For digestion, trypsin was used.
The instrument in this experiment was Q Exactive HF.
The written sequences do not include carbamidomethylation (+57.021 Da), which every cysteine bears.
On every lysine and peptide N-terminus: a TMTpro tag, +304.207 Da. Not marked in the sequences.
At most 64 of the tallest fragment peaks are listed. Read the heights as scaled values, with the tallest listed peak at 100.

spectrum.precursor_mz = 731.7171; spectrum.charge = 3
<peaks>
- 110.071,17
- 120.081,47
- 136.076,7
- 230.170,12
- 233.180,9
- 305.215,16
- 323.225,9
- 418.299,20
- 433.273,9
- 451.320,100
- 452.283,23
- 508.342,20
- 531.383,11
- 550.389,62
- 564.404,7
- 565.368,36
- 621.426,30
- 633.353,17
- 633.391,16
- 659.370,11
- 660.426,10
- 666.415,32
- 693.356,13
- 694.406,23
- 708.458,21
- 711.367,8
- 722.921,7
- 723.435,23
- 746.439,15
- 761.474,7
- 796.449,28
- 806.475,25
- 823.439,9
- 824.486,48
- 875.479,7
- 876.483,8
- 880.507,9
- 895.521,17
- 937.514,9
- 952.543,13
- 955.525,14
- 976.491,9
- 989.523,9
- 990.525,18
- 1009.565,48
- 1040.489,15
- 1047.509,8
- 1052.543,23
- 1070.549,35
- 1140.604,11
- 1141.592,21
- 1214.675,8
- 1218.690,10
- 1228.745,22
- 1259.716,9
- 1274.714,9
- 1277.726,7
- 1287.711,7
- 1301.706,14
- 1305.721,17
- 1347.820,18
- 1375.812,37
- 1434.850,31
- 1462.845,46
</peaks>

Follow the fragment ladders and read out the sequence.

Taking the precursor at m/z 731.7171 with its charge of 3+, we get a neutral mass of 2192.129 Da.

y fragments, read from the C-terminus, starting with one water and one proton (19.018):
y1 451.320: +432.302 = K(+304.21)
y2 550.389: +99.069 = V
y3 621.426: +71.037 = A
y4 708.458: +87.032 = S
y6 880.507: +172.049 = a gap that may be D + G (this step gives no order)
Final y -> MH+: 1312.63 = residues left unassigned

Reading from the N-terminal end, the b series starts at a proton (1.007):
b1 452.283: +451.276 = F with the terminal +304.21
b2 565.368: +113.085 = L/I
b3 666.415: +101.047 = T
b4 723.435: +57.020 = G
b5 824.486: +101.051 = T
b6 955.525: +131.039 = M
b7 1070.549: +115.024 = D
b8 1141.592: +71.043 = A

Given the precursor mass, the b ion at 1141.592 and the y ion at 880.507 break bonds that are 172.05 apart: a gap that may be D + G (this step gives no order)

So far the sequence reads FLTGTMDA[172.05 Da][172.049 Da]SAVK, with masses in place of the unread parts. Read L as L or I.

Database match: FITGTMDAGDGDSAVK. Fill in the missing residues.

GD accounts for the 172.05 gap (calc. 172.048).
GD accounts for the 172.049 gap (calc. 172.048).
The peptide's calculated mass is 2192.128 Da.

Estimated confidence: high
Ion assignments:
451.320  y1
550.389  y2
621.426  y3
708.458  y4
880.507  y6
452.283  b1
565.368  b2
666.415  b3
723.435  b4
824.486  b5
955.525  b6
1070.549  b7
1141.592  b8
806.475  b5-H2O
937.514  b6-H2O
120.081  imm F
305.215  intact tag